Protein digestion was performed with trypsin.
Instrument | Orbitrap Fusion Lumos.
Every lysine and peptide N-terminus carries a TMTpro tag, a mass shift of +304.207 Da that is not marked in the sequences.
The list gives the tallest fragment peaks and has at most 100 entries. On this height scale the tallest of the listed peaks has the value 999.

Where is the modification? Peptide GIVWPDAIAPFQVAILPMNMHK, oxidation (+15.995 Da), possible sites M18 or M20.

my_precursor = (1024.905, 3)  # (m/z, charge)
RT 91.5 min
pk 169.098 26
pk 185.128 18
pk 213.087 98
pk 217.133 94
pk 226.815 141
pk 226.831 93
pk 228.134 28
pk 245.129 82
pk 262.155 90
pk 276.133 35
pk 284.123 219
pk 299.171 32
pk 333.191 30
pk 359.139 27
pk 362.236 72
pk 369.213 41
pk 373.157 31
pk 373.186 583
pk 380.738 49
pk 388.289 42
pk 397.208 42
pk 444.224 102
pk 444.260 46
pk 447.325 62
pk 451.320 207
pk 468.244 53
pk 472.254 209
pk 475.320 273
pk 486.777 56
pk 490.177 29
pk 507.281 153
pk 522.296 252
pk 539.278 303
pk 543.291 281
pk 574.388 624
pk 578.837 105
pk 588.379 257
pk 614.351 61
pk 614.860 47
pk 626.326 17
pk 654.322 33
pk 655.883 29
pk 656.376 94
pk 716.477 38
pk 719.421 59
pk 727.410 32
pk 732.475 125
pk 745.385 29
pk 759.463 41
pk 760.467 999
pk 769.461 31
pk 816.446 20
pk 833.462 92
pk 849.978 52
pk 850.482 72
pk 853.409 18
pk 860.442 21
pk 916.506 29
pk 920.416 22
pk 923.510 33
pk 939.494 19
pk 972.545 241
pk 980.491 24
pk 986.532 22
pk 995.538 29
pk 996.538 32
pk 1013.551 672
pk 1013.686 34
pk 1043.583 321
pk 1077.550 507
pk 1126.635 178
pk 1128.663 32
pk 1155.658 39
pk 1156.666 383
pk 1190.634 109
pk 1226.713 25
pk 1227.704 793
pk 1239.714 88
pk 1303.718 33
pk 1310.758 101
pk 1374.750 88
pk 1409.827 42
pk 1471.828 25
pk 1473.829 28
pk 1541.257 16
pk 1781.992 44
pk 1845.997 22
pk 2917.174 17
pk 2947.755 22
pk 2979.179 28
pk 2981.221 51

Judged by y3 at 719.421 and y4 at 833.462, the fit is to M18 and not to M20. Result: site M18, GIVWPDAIAPFQVAILPM[Oxidation]NMHK.

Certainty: 99%
Interpreted peaks:
ion	m/z
y1	451.32
y2	588.38
y3	719.42
y4	833.46
y5	980.49
y6	1077.55
y6++	539.28
y7	1190.63
y8	1303.72
y9	1374.75
y10	1473.83
y13	1846.00
y13++	923.51
b1	362.24
b2	475.32
b3	574.39
b4	760.47
b6	972.55
b7	1043.58
b8	1156.67
b9	1227.70
b11	1471.83
y6-CH4SO	1013.55
y6-CH4SO++	507.28
y7-CH4SO	1126.64
y8-CH4SO	1239.71
y9-CH4SO	1310.76
y10-CH4SO	1409.83
a2	447.33
a4	732.48
int. AP	169.10
int. AI	185.13
int. PD	213.09
int. PF-CO	217.13
int. QV	228.13
int. PF	245.13
int. FQ	276.13
int. PDA	284.12
int. QVA	299.17
int. PM[Oxidation]N	359.14
int. PFQ	373.19
int. PDAI	397.21
int. APFQ	444.22
int. PDAIA	468.24
int. PFQV	472.25
int. PM[Oxidation]NM	490.18
int. PFQVA	543.29
int. PFQVAI	656.38